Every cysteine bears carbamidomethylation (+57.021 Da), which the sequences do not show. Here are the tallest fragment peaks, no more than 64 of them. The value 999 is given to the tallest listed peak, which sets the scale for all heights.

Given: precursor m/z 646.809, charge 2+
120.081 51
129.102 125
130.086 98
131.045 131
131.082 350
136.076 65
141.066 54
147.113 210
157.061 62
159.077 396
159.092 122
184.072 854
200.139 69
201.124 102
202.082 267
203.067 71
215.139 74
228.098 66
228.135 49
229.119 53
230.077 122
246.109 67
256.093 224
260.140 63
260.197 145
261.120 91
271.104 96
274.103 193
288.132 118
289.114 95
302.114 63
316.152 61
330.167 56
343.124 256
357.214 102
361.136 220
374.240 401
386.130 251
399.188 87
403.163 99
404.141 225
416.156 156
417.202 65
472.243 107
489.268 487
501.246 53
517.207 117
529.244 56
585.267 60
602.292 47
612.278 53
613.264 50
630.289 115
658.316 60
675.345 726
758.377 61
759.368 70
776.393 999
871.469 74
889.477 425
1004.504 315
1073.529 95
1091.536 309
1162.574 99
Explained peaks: 147.113 = y1 +K, 260.197 = y2 +L, 374.240 = y3 +N, 489.268 = y4 +D, 675.345 = y5 +W, 776.393 = y6 +T, 889.477 = y7 +L, 1004.504 = y8 +D, 1091.536 = y9 +S, 1162.574 = y10 +A, 131.045 = b1 +(carb)-S, 202.082 = b2 +A, 289.114 = b3 +S, 404.141 = b4 +D, 129.102 = y1-H2O, 130.086 = y1-NH3, 357.214 = y3-NH3, 472.243 = y4-NH3, 658.316 = y5-NH3, 758.377 = y6-H2O, 759.368 = y6-NH3, 871.469 = y7-H2O, 1073.529 = y9-H2O, 184.072 = b2-H2O, 271.104 = b3-H2O, 386.130 = b4-H2O, 261.120 = a3, 131.082 = internal AS-CO, 141.066 = internal AS-H2O, 159.077 = internal AS, 200.139 = internal NL-CO, 201.124 = internal DL-CO, 203.067 = internal SD, 215.139 = internal LT, 228.135 = internal NL, 229.119 = internal DL, 230.077 = internal DN, 256.093 = internal ASD-H2O, 260.140 = internal TW-CO, 274.103 = internal ASD, 288.132 = internal TW, 302.114 = internal WD, 316.152 = internal SDL, 330.167 = internal DLT, 403.163 = internal TWD, 416.156 = internal WDN, 517.207 = internal TWDN, 529.244 = internal WDNL, 159.092 = Imm-W
Putative peptide: (carb)-SASDLTWDNLK
Est. probability: 90%
Not ruled out: nothing close
Formula: C55H85N15O21
Calculated mass: 1291.6044 Da
Intensity explained: 88%
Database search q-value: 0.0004
From protein: Serotransferrin (TF, P02787)
Location: 454-464
Measured neutral mass: 1291.603 Da
Stretches of unproven order: none

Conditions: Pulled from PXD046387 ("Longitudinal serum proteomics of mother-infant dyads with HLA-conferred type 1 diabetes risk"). The sample was sourced from Homo sapiens. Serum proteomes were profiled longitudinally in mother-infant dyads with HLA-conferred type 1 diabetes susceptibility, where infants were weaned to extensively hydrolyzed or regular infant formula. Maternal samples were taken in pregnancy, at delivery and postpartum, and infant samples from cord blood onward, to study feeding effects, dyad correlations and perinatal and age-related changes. Conditions of this sample: material: serum; clinical group: HLA-conferred type 1 diabetes risk. The proteins had been digested by trypsin. These are HCD spectra acquired on Q Exactive HF.